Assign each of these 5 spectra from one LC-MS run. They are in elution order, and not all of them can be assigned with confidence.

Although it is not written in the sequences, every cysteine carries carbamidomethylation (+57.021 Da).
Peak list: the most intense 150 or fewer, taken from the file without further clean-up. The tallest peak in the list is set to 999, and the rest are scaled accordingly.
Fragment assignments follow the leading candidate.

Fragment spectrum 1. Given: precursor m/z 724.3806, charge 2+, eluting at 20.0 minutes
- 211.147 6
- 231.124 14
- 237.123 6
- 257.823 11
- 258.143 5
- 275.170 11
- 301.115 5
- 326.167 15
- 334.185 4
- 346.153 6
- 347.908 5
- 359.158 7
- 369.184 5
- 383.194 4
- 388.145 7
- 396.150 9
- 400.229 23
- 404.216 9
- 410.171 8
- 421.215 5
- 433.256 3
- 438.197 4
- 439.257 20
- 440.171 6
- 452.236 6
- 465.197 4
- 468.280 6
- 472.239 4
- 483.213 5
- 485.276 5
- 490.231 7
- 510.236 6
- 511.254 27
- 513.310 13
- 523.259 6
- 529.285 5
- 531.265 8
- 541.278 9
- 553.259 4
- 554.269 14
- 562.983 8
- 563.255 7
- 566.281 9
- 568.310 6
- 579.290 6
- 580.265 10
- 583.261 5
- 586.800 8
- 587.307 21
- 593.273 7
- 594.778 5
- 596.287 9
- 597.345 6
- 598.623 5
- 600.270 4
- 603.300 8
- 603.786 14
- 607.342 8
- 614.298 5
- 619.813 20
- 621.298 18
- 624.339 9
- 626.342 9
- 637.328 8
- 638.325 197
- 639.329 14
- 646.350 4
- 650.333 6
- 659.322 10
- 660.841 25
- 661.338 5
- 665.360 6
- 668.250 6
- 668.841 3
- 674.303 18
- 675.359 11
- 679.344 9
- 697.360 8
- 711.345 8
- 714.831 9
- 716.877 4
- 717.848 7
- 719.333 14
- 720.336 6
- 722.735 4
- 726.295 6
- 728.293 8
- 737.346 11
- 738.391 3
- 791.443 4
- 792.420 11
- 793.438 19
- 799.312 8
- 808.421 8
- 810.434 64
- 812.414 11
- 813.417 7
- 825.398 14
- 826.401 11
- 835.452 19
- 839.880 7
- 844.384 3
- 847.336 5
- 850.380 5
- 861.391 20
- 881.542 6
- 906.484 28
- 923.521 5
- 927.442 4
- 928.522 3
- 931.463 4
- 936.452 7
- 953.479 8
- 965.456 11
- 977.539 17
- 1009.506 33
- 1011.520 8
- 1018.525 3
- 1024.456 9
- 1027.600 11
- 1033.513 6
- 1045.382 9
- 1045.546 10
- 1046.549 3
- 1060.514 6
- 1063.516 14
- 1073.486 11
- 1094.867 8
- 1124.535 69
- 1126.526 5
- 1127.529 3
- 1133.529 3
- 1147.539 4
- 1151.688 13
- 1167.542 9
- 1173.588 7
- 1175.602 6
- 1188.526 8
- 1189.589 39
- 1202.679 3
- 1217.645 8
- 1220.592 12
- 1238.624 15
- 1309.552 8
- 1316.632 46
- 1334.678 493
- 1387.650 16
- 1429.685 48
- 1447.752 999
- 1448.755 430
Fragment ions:
mz,ion
275.170,y2 +QK
404.216,y3 +E
541.278,y4 +H
638.325,y5 +P
1009.506,y9
1124.535,y10 +N(+0.98)
1334.678,y12 +PL
211.147,b2 +IP
439.257,b4 +LN(+0.98)
624.339,b6 +GQ
810.434,b8 +SV
1173.588,b11 +PHE
587.307,b11++
258.143,y2-NH3
523.259,y4-H2O
621.298,y5-NH3
1220.592,y11-NH3
659.322,y12-NH3++
792.420,b8-H2O
1447.752,parent
301.115,internal-N(+0.98)GQ
334.185,internal-VPH
383.194,internal-PLN(+0.98)G
388.145,internal-N(+0.98)GQS
511.254,internal-PLN(+0.98)GQ
639.329,y5 isotope
1448.755,parent isotope
Putative peptide: IPLN(+0.98)GQSVPHEQK
How sure: likely

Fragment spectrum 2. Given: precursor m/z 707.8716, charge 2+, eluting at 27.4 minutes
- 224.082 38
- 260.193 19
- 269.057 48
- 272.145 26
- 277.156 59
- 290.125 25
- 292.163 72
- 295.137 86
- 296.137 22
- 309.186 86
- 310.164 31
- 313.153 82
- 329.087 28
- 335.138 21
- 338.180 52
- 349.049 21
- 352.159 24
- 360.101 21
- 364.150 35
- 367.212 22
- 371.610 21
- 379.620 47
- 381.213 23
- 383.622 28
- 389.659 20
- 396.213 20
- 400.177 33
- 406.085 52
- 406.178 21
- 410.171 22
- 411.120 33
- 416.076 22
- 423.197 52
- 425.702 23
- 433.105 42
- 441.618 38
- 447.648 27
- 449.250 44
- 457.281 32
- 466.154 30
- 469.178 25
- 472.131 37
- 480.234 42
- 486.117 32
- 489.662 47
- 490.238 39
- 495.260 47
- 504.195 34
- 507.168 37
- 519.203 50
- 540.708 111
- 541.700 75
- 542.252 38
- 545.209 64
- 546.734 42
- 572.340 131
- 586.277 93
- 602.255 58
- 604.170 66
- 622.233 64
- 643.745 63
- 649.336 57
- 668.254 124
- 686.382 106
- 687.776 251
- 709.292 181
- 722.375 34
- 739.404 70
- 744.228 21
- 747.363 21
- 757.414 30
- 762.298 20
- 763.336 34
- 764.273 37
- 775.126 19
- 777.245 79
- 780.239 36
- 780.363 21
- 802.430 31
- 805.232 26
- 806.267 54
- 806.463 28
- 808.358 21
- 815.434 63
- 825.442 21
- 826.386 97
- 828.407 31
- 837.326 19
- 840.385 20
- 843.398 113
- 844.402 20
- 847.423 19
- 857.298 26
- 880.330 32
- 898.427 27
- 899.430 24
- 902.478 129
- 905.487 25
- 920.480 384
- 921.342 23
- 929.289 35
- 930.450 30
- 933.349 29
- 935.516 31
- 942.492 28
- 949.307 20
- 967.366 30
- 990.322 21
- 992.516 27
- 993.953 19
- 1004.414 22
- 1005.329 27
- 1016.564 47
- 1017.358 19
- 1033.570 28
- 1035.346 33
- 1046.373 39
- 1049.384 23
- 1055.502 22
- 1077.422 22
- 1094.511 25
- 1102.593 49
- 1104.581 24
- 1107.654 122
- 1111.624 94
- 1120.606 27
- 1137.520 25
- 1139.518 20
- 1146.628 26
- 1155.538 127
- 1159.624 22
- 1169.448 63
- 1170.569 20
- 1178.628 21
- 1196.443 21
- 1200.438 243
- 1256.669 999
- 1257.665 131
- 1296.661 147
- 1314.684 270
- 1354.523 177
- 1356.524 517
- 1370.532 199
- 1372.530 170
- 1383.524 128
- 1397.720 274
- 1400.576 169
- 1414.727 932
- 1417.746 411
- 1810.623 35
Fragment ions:
mz,ion
260.193,y2 +LK
572.340,y5 +PNT
686.382,y6 +N
757.414,y7 +A
920.480,y8 +Y
1033.570,y9 +I
1102.593,y10 +S(-18.01)
1159.624,y11 +G
1256.669,y12 +P
313.153,b4
495.260,b6 +S(-18.01)I
843.398,b9 +YAN
1155.538,b12 +PNT
457.281,y4-H2O
739.404,y7-H2O
902.478,y8-H2O
1296.661,y13-NH3
295.137,b4-H2O
826.386,b9-NH3
1137.520,b12-H2O
1414.727,parent
296.137,b4-H2O isotope
844.402,b9 isotope
1257.665,y12 isotope
Putative peptide: TGPGS(-18.01)IYANPNTLK
How sure: probable
Protein match: TonB-linked outer membrane protein, SusC/RagA family (SAMN05444388_101374, A0A1M5GE35) | Residues: 406-419 | Species: Flavobacterium johnsoniae | Order not fixed by the main ion series: T1-G2, P10-T12, L13-K14

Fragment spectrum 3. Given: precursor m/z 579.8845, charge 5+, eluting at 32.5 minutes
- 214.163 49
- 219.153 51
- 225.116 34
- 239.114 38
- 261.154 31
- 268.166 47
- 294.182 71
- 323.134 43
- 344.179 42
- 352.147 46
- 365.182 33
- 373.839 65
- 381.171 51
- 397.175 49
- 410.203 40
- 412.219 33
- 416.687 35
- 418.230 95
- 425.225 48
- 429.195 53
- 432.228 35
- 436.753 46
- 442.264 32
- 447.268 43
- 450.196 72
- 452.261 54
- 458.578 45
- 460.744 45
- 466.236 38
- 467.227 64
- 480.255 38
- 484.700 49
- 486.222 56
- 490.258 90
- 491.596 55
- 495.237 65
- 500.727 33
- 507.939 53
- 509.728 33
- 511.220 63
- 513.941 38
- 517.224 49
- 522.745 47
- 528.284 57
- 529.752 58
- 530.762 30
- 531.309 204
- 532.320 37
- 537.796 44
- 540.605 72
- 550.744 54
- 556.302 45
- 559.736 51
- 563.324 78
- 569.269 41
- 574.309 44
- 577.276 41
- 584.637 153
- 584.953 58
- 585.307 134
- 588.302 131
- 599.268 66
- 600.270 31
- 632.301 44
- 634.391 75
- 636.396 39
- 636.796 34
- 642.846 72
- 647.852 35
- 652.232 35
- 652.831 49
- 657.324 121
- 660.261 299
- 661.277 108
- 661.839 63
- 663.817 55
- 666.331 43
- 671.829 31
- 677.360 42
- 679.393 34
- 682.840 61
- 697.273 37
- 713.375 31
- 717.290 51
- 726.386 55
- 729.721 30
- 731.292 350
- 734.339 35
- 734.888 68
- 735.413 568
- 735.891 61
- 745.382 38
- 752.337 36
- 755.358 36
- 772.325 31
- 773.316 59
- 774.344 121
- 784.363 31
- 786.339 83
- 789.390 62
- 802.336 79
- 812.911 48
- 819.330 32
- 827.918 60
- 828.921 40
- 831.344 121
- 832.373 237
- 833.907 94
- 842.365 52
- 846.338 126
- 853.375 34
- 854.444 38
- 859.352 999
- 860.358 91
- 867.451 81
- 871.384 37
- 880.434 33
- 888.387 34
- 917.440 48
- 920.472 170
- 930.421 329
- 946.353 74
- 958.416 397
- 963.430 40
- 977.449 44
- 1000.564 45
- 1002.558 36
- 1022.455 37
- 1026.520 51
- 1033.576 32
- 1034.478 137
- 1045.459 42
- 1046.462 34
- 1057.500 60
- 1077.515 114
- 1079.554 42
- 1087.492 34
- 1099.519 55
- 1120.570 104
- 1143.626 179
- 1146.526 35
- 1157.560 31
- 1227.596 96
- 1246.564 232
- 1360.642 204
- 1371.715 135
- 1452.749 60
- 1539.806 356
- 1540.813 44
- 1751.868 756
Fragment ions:
mz,ion
294.182,y2 +FK
634.391,y6
436.753,y8++ +HT
1000.564,y9 +Q
574.309,y10++ +F
642.846,y11++ +H
1371.715,y12 +S
734.888,y13++ +P
490.258,y13+++
1539.806,y14 +A
513.941,y14+++
827.918,y15++ +D
1751.868,y16 +P
584.637,y16+++
1045.459,b11
677.360,y12-H2O++
726.386,y13-NH3++
867.451,y16-H2O++
450.196,b9-H2O++
734.339,internal-PSHFQH
1046.462,b11 isotope
1540.813,y14 isotope
Putative peptide: SVSGDREDAAGVPDAPSHFQHTAGLVFK
How sure: probable
Protein match: Cell envelope biogenesis protein OmpA (BKM63_04650, A0A1J7CPQ2) | Residues: 188-215 | Species: Flavobacterium johnsoniae | Order not fixed by the main ion series: S1-G11, H21-T22, A23-V26, F27-K28

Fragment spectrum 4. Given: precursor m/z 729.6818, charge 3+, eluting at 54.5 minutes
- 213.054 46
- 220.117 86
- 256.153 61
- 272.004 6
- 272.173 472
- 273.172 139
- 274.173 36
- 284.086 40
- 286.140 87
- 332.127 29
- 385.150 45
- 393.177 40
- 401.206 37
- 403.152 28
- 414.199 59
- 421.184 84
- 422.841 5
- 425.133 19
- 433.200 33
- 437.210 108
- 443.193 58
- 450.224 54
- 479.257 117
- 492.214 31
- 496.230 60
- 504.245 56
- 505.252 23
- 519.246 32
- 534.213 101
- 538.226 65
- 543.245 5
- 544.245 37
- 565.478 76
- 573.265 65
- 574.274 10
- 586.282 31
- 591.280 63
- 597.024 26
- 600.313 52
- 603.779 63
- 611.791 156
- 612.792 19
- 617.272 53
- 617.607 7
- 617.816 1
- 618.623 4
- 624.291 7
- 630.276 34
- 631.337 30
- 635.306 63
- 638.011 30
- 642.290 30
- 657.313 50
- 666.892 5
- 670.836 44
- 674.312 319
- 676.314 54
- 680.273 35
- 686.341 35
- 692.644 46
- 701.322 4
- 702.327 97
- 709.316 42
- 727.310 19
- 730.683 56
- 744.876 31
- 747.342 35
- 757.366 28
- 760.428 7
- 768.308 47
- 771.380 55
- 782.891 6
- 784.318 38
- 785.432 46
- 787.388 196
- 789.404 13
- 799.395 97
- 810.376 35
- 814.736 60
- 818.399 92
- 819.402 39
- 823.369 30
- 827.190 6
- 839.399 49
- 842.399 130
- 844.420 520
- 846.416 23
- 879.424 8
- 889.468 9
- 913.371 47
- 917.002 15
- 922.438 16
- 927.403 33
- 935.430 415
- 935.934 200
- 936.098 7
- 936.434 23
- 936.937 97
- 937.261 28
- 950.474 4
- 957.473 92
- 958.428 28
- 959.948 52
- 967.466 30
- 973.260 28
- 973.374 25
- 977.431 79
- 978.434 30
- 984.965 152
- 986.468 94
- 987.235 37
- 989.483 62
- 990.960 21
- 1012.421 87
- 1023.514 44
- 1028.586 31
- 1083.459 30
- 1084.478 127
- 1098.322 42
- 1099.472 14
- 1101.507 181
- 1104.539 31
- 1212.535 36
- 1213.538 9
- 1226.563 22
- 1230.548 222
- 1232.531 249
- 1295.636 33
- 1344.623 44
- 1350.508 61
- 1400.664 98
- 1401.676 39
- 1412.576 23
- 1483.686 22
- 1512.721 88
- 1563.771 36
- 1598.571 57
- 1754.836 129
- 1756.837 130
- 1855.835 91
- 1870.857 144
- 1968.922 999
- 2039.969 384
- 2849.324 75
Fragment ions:
mz,ion
272.173,y2 +PR
573.265,y5 +EGD
674.312,y6 +T
787.388,y7 +L
844.420,y8 +G
479.257,y9++ +I
611.791,y11++ +NE(+21.98)
842.399,y15++
1754.836,y16 +A
935.430,y17++ +D
1968.922,y18 +V
984.965,y18++
2039.969,y19 +A
433.200,b4
504.245,b5 +A
591.280,b6 +S
818.399,b8 +NL
1230.548,b11 +FNE(+21.98)
1400.664,b13 +IG
414.199,y8-NH3++
676.314,y12-H2O++
1212.535,b11-H2O
286.140,internal-AVD
401.206,internal-GLTE
505.252,b5 isotope
819.402,b8 isotope
935.934,y17++ isotope
936.434,y17++ 2nd isotope
1213.538,b11-H2O isotope
1401.676,b13 isotope
Putative peptide: FAVDASNLFNEIGLTEGDPR with a sodium ion in place of a proton (+21.982 Da) (unlocalised)
How sure: probable

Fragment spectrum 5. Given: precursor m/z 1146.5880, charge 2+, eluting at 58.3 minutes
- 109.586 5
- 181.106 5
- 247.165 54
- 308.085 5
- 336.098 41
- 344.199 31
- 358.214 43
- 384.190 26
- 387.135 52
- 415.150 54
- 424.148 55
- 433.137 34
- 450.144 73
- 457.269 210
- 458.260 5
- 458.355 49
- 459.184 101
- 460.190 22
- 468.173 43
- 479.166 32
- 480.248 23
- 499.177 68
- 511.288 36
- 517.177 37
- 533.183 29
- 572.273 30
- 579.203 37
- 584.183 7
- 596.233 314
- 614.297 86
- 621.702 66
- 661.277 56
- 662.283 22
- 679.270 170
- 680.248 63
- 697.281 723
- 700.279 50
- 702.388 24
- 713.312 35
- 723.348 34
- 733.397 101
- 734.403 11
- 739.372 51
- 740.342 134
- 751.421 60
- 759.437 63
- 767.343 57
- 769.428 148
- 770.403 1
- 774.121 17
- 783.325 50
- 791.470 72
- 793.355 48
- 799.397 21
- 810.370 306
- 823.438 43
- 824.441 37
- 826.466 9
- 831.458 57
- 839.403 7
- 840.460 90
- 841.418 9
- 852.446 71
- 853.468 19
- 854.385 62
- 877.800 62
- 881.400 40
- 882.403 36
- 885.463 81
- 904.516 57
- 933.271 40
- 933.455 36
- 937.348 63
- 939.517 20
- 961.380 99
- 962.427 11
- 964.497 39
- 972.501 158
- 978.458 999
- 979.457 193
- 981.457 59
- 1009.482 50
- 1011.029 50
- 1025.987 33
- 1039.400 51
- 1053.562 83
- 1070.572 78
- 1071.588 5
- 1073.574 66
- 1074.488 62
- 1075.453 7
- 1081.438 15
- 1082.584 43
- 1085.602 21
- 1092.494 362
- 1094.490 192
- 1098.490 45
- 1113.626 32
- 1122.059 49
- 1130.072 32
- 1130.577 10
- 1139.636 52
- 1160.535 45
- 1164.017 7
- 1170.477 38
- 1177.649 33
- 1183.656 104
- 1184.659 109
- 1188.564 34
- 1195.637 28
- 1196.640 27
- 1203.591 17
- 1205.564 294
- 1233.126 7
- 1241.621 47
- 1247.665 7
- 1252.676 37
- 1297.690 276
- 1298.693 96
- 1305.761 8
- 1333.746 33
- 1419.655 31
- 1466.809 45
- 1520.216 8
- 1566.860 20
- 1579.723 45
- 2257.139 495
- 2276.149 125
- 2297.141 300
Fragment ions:
mz,ion
468.173,y4
596.233,y5 +Q
697.281,y6 +T
810.370,y7 +L
881.400,y8 +A
978.458,y9 +P
1092.494,y10 +N
1205.564,y11 +L
344.199,b3 +VFP
769.428,b7
840.460,b8 +A
579.203,y5-NH3
679.270,y6-H2O
680.248,y6-NH3
1074.488,y10-H2O
1075.453,y10-NH3
1188.564,y11-NH3
751.421,b7-H2O
823.438,b8-NH3
358.214,internal-FPI
384.190,internal-PTNA
459.184,internal-TQND
511.288,internal-PALTQ
460.190,internal-TQND isotope
824.441,b8-NH3 isotope
882.403,y8 isotope
979.457,y9 isotope
Putative peptide: VFPIPTNAM(+15.99)VLNPALTQNDGY at M+1
How sure: probable
Protein match: RagB/SusD domain protein (Fjoh_3126, A5FF76) | Residues: 517-537 | Species: Flavobacterium johnsoniae | Order not fixed by the main ion series: V1-P3, I4-N7, M9-V10, N18-Y21

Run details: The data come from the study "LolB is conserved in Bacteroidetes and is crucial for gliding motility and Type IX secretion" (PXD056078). The sample analysed here came from Flavobacterium johnsoniae. Proteins were subjected to digestion with trypsin. Instrument of acquisition: timsTOF Pro.